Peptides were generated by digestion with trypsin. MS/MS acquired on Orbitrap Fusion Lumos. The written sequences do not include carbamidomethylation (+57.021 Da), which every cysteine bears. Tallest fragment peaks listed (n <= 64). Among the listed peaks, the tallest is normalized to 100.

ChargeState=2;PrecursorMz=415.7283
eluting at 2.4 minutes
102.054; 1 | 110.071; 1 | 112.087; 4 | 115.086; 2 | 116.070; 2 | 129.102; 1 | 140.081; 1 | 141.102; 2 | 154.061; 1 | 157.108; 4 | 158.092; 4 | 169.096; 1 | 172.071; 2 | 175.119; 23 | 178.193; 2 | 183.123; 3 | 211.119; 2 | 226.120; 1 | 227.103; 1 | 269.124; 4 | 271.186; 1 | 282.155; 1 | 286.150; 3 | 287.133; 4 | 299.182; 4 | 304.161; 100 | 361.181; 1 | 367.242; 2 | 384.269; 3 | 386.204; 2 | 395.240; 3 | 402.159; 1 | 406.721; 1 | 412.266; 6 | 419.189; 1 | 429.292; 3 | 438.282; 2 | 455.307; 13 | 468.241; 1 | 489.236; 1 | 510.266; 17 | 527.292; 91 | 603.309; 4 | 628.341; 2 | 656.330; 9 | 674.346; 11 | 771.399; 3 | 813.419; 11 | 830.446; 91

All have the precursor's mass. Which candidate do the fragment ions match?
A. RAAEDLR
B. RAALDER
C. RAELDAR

It is B, RAALDER. For the b and y ions, the match counts are 5 for A, 9 for B and 5 for C.

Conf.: 0.99
Annotated peaks: 102.05 -> immonium E, 112.09 -> immonium R-NH3, 157.11 -> y1-H2O+, 158.09 -> y1-NH3+, 175.12 -> y1+, 211.12 -> b2-NH3+, 271.19 -> a3+, 282.16 -> b3-NH3+, 286.15 -> y2-H2O+, 287.13 -> y2-NH3+, 299.18 -> b3+, 304.16 -> y2+, 384.27 -> a4+, 395.24 -> b4-NH3+, 402.16 -> y3-NH3+, 406.72 -> parent-H2O++, 412.27 -> b4+, 419.19 -> y3+, 510.27 -> b5-NH3+, 527.29 -> b5+, 603.31 -> y5+, 628.34 -> a6+, 656.33 -> b6+, 674.35 -> y6+, 830.45 -> parent+